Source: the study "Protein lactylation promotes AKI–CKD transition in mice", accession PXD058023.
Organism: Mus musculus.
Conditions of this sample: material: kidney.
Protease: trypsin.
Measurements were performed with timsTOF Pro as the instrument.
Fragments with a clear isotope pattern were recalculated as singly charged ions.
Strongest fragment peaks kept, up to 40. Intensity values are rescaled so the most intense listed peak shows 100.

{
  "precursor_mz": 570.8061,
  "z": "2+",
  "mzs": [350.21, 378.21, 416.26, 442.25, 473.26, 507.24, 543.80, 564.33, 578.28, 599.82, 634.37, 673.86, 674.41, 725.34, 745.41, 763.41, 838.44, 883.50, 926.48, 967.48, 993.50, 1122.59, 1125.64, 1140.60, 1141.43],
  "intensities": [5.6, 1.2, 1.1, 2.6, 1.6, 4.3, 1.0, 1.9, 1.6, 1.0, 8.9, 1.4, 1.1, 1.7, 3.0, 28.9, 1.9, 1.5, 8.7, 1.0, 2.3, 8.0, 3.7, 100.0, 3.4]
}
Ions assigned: [(416.26, "y3"), (634.37, "y5"), (763.41, "y6"), (926.48, "y7"), (378.21, "b2"), (507.24, "b3"), (578.28, "b4"), (725.34, "b5"), (838.44, "b6"), (745.41, "y6-H2O"), (350.21, "a2"), (1140.60, "parent")]
Putative peptide: K[+86.0368]YEAFLQR
Estimated probability: 0.90
Modified residues: hydroxyisobutyrylation on K1
Molecular formula: C53H81N13O15
Theoretical neutral mass: 1139.5975 Da
Precursor mass error: +0.1 ppm
Explained intensity: 85%
Residues the ladder does not order: Q7-R8